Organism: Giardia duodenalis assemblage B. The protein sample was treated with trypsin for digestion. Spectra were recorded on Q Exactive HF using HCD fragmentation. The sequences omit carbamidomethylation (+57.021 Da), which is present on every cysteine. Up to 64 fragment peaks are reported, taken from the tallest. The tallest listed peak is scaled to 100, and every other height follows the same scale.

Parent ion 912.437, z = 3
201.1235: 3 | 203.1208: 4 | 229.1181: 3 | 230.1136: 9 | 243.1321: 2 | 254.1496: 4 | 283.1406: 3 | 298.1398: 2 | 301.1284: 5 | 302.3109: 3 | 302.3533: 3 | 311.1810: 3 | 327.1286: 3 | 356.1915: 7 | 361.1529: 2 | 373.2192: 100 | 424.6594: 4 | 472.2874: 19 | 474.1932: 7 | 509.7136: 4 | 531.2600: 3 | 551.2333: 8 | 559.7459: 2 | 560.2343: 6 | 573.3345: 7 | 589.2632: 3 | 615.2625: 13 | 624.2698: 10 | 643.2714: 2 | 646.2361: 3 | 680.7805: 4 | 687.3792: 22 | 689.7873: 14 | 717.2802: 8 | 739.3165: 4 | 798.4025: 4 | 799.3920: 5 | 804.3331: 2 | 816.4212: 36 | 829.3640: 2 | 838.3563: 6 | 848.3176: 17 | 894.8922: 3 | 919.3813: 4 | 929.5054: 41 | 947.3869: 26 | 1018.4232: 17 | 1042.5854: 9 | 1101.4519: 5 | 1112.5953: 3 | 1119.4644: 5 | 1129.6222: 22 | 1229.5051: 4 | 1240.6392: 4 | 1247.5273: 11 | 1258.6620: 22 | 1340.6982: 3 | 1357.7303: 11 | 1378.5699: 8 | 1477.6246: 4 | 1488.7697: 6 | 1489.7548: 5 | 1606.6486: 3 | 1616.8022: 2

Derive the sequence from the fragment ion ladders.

For precursor m/z 912.437 and charge 3+: neutral mass 2734.289 Da.

From the C-terminus, the y series, with water plus one proton (19.018) as its origin:
y? 373.2192: +354.2014 = residues left unassigned
y? 472.2874: +99.0682 = V
y? 573.3345: +101.0471 = T
y? 687.3792: +114.0447 = N
y? 816.4212: +129.0420 = E
y? 929.5054: +113.0842 = L/I
y? 1042.5854: +113.0800 = L/I
y? 1129.6222: +87.0368 = S
y? 1258.6620: +129.0398 = E
y? 1357.7303: +99.0683 = V
y? 1488.7697: +131.0394 = M
Step from the final y ion to the whole peptide (MH+): 1246.53 = residues left unassigned

b series, reading in from the N-terminus, initial value a proton (1.007):
b2 301.1284: +300.1211 = possibly H + Y, or N + W
b? 646.2361: +345.1077 = residues left unassigned
b? 717.2802: +71.0441 = A
b? 848.3176: +131.0374 = M
b? 947.3869: +99.0693 = V
b? 1018.4232: +71.0363 = A
b? 1119.4644: +101.0412 = T
b? 1247.5273: +128.0629 = Q
b? 1378.5699: +131.0426 = M
b? 1477.6246: +99.0547 = V

Partial sequence: <300.1211><345.1077>AMVATQMVESLLENTV<354.2014>. L is written for L/I.

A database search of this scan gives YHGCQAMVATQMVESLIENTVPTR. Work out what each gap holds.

YH accounts for the 300.1211 gap (calc. 300.122).
GC(cam)Q accounts for the 345.1077 gap (calc. 345.111).
PTR accounts for the 354.2014 gap (calc. 354.202).
The peptide's calculated mass is 2734.288 Da.

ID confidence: firm
Peak assignments: 201.1235: int. SL, 229.1181: int. VE, 230.1136: int. TQ, 243.1321: int. IE, 301.1284: b2, 356.1915: y3-NH3, 361.1529: int. TQM, 373.2192: y3, 424.6594: b7^2, 472.2874: y4, 474.1932: b8^2, 509.7136: b9^2, 551.2333: b10-H2O^2, 560.2343: b10^2, 573.3345: y5, 615.2625: b11-H2O^2, 624.2698: b11^2, 646.2361: b5, 680.7805: b12-H2O^2, 687.3792: y6, 689.7873: b12^2, 717.2802: b6, 739.3165: b13^2, 798.4025: y7-H2O, 799.3920: y7-NH3, 816.4212: y7, 838.3563: b15-H2O^2, 848.3176: b7, 894.8922: b16-H2O^2, 929.5054: y8, 947.3869: b8, 1018.4232: b9, 1042.5854: y9, 1101.4519: b10-H2O, 1112.5953: y10-NH3, 1119.4644: b10, 1129.6222: y10, 1229.5051: b11-H2O, 1240.6392: y11-H2O, 1247.5273: b11, 1258.6620: y11, 1340.6982: y12-NH3, 1357.7303: y12, 1378.5699: b12, 1477.6246: b13, 1488.7697: y13